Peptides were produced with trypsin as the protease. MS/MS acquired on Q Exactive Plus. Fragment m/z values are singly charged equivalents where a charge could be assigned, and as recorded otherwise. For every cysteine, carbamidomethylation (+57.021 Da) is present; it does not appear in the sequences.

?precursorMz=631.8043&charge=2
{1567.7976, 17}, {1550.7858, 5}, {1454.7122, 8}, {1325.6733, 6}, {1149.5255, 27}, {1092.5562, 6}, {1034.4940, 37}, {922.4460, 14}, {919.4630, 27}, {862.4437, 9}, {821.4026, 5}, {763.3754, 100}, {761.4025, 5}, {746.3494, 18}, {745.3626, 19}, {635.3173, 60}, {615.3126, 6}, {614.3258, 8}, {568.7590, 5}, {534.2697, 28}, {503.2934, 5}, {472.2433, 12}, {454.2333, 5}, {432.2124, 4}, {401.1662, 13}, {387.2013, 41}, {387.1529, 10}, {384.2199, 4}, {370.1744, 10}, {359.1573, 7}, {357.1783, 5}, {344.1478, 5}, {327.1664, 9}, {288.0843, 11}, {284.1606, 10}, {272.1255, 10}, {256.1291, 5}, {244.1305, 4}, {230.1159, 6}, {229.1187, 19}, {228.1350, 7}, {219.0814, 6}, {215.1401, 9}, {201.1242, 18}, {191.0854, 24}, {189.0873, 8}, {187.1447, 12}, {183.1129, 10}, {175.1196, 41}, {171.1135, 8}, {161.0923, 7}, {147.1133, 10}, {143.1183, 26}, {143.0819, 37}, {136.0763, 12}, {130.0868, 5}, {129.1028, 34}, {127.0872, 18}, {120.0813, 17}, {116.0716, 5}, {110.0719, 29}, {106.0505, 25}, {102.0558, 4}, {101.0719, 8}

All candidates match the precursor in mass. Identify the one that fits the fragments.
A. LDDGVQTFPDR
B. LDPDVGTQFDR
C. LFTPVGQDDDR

A, LDDGVQTFPDR.

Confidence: 0.99
Peak identities:
* 175.1196 = y1
* 387.2013 = y3
* 534.2697 = y4
* 635.3173 = y5
* 763.3754 = y6
* 862.4437 = y7
* 919.4630 = y8
* 1034.4940 = y9
* 1149.5255 = y10
* 229.1187 = b2
* 344.1478 = b3
* 401.1662 = b4
* 370.1744 = y3-17
* 745.3626 = y6-18
* 746.3494 = y6-17
* 201.1242 = a2
* 228.1350 = int(VQ)
* 230.1159 = int(QT)
* 272.1255 = int(DGV)
* 288.0843 = int(DDG)
* 387.1529 = int(DDGV)
* 101.0719 = immonium Q
* 120.0813 = immonium F